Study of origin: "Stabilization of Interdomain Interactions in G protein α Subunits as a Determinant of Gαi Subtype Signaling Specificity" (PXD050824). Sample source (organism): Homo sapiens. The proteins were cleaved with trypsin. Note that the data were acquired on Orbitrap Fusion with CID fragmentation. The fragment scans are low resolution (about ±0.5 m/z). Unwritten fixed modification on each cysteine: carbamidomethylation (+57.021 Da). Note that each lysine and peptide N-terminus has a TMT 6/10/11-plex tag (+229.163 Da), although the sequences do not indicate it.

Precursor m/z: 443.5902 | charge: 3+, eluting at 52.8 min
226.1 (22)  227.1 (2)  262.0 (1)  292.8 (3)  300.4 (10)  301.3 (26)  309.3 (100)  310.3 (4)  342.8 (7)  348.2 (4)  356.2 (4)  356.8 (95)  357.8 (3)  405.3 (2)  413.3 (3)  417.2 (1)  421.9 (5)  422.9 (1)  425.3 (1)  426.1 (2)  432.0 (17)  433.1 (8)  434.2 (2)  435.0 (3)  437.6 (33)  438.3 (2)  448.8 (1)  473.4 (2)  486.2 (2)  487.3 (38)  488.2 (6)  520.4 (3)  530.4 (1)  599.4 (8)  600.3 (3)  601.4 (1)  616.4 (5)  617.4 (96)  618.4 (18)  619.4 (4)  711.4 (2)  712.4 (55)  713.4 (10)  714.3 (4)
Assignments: y4^2+ (309.3) | y4 (617.4) | b4^2+ (356.8) | b4 (712.4) | b2 (487.3) | precursor-H2O^3+ (437.6) | y4 13C (618.4) | y4-H2O^2+ (300.4) | b4 13C (713.4) | y4-H2O (599.4) | b2 13C (488.2) | y6^2+ (421.9) | y3 (520.4) | y4-H2O 13C (600.3) | b5^2+ (405.3)
Proposed peptide: EQPQPSGK
Estimated probability: 98%
Modifications: only the fixed ones
Formula: C52[13C]8H99N13[15N]2O18
Bonds covered: 3 of 7